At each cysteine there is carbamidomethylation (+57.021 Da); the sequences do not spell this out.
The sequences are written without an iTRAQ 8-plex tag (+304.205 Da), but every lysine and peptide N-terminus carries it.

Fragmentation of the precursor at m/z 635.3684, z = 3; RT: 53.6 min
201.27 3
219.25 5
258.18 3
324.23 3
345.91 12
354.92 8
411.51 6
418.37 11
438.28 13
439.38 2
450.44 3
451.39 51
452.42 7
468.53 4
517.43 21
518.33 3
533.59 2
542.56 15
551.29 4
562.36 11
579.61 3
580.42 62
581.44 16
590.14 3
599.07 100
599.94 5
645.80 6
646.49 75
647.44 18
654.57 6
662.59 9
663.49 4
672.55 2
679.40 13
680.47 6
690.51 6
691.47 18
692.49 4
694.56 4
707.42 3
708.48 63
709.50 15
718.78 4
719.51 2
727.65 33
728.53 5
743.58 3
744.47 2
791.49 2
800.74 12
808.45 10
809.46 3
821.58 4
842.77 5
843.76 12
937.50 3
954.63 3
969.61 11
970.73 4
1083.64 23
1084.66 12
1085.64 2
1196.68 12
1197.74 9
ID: IVEPPENIQEK (secure)
PTMs: only the fixed ones
Monoisotopic mass: 1903.0876 Da
Error: -2.2 ppm
Intensity explained: 76%
Backbone bonds with an ion: 9 of 10
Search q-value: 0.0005
Source protein: CCR4-NOT transcription complex, subunit 1 (Cnot1, G3V7M0)
Residues: 1088-1098
Identified fragments:
201.27 3 unassigned
219.25 5 unassigned
258.18 3 unassigned
324.23 3 unassigned
345.91 12 unassigned
354.92 8 y3++
411.51 6 unassigned
418.37 11 b1
438.28 13 unassigned
439.38 2 unassigned
450.44 3 unassigned
451.39 51 y1
452.42 7 y1 M+1
468.53 4 y5++
517.43 21 b2
518.33 3 b2 M+1
533.59 2 unassigned
542.56 15 b7++
551.29 4 unassigned
562.36 11 y2-H2O
579.61 3 unassigned
580.42 62 y2
581.44 16 unassigned
590.14 3 unassigned
599.07 100 b8++
599.94 5 unassigned
645.80 6 unassigned
646.49 75 b3
647.44 18 b3 M+1
654.57 6 unassigned
662.59 9 unassigned
663.49 4 unassigned
672.55 2 unassigned
679.40 13 unassigned
680.47 6 unassigned
690.51 6 y3-H2O
691.47 18 y3-NH3
692.49 4 y3-NH3 M+1
694.56 4 y9++
707.42 3 unassigned
708.48 63 y3
709.50 15 y3 M+1
718.78 4 unassigned
719.51 2 unassigned
727.65 33 b10++
728.53 5 unassigned
743.58 3 b4
744.47 2 b4 M+1
791.49 2 unassigned
800.74 12 unassigned
808.45 10 unassigned
809.46 3 unassigned
821.58 4 y4
842.77 5 unassigned
843.76 12 unassigned
937.50 3 unassigned
954.63 3 unassigned
969.61 11 b6
970.73 4 b6 M+1
1083.64 23 b7
1084.66 12 b7 M+1
1085.64 2 unassigned
1196.68 12 b8
1197.74 9 b8 M+1

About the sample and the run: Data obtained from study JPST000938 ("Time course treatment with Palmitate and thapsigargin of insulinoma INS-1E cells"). The sample material stems from Rattus rattus. The sample: material: INS-1E insulinoma cells; strain: INS-1E. Enzymatic digestion was performed using trypsin. For these measurements the instrument was LTQ Orbitrap Velos and fragmentation was done by CID. The fragment scans are low resolution (about ±0.5 m/z).